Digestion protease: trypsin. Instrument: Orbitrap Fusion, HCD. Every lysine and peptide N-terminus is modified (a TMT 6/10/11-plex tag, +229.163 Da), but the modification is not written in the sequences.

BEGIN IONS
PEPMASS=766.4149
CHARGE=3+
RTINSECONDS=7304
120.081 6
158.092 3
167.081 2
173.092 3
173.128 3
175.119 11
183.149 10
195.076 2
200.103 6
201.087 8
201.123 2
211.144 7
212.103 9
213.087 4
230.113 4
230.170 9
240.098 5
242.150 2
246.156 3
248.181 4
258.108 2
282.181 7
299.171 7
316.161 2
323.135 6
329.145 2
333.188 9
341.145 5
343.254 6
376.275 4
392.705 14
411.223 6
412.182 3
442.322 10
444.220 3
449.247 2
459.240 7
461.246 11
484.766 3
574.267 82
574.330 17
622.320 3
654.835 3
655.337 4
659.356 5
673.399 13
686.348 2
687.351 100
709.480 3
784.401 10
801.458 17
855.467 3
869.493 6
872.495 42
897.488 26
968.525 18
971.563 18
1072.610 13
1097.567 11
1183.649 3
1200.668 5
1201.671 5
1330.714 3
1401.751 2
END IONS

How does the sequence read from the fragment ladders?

Precursor m/z 766.4149, charge 3+, neutral mass 2296.223 Da.

Reading from the C-terminal end, the y series starts at water plus a proton (19.018):
y1 175.119: +156.101 = R
y2 246.156: +71.037 = A
y3 333.188: +87.032 = S
y4 461.246: +128.058 = Q
y5 574.330: +113.084 = L/I
y6 673.399: +99.069 = V
y7 801.458: +128.059 = Q
y8 872.495: +71.037 = A
y9 971.563: +99.068 = V
y10 1072.610: +101.047 = T
y11 1200.668: +128.058 = Q
Intact peptide (MH+) less the final y ion: 1096.56 = unidentified residues

Series: b; read from: N-terminus; start: a proton (1.007):
b2 459.240: +458.233 = perhaps D + N, after taking off the terminal +229.16 (order unknown)
b3 574.267: +115.027 = D
b4 687.351: +113.084 = L/I
b5 784.401: +97.050 = P
b6 897.488: +113.087 = L/I
b7 968.525: +71.037 = A
b8 1097.567: +129.042 = E

These steps get as far as <gap 458.233>DLPLAEQTVAQVLQSAR, leaving the gaps open. L stands for leucine or isoleucine, which have the same mass.

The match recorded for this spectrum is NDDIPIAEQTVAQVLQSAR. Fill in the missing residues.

[TMT6plex]-ND accounts for the 458.233 gap (calc. 458.233).
Total: 2296.223 Da calculated, 2296.223 Da from the precursor.

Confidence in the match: confident
Assigned peaks: 687.35 b4, 574.27 b3, 872.50 y8, 897.49 b6, 971.56 y9, 968.53 b7, 574.33 y5, 801.46 y7, 673.40 y6, 1072.61 y10, 461.25 y4, 1097.57 b8, 175.12 y1, 784.40 b5, 183.15 internal IP-CO, 212.10 internal QT-H2O, 230.17 intact tag, 333.19 y3, 201.09 internal AE, 211.14 internal IP, 282.18 internal PIA, 459.24 b2, 299.17 internal VAQ, 869.49 a6, 411.22 internal PIAE, 200.10 internal AQ, 659.36 a4, 240.10 internal EQ-H2O, 1201.67 y11 M+1, 1200.67 y11, 230.11 internal QT, 173.09 internal AE-CO, 444.22 y4-NH3, 246.16 y2, 158.09 y1-NH3, 1183.65 y11-NH3, 173.13 internal TV-CO, 855.47 y8-NH3, 316.16 y3-NH3, 329.15 internal AEQ, 242.15 internal LQ, 258.11 internal EQ, 201.12 internal TV